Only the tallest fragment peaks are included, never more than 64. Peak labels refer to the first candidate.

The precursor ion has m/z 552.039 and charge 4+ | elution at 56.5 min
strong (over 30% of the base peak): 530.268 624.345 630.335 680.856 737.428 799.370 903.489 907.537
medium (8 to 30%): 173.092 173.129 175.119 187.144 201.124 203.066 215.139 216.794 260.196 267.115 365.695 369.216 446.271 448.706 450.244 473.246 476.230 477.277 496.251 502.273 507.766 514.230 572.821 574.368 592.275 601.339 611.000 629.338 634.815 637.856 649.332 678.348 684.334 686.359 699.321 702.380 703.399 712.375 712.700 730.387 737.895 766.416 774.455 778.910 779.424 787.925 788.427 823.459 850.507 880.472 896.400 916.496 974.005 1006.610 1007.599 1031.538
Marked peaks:
m/z 477.277: y4
m/z 624.345: y5
m/z 737.428: y6
m/z 369.216: y6^2
m/z 850.507: y7
m/z 907.537: y8
m/z 1006.610: y9
m/z 637.856: y11^2
m/z 702.380: y12^2
m/z 766.416: y13^2
m/z 880.472: y15^2
m/z 611.000: y16^3
m/z 649.332: y17^3
m/z 678.348: y18^3
m/z 173.092: b2
m/z 629.338: y11-NH3^2
Candidate: ATSDADLKEHMVGIIFSRSK (99%)
Modifications: none
Elemental formula: C95H157N27O31S
Explained intensity: 36%
Backbone bonds with an ion: 13 of 19
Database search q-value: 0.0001
Protein's organism: Mus musculus
Precursor neutral mass: 2204.127 Da
Residues the ladder does not order: A1-T2, D6-L7, H10-M11, S17-K20
Likely interfering peptide: RSTQGVTLTDLQEAEKTIGR (4+), giving y1 175.119, y4 446.271, b4 473.246, b5 530.268, y5 574.368, b7 730.387, y8 903.489, y9 1031.538

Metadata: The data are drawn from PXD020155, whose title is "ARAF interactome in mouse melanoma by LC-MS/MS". Sample source (organism): Mus musculus. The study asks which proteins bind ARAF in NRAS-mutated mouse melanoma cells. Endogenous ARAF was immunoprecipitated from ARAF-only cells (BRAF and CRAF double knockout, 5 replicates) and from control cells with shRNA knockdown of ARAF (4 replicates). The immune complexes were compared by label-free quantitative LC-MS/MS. Sample conditions: strain: NRAS-mutated mouse melanoma cells; material: cultured melanoma cells; medium: HAM F-12 with 10% fetal bovine serum; extract: anti-ARAF immunoprecipitation, on-bead tryptic digest. The digest was prepared with trypsin. Fragment spectra were generated by HCD and measured on Q Exactive HF-X.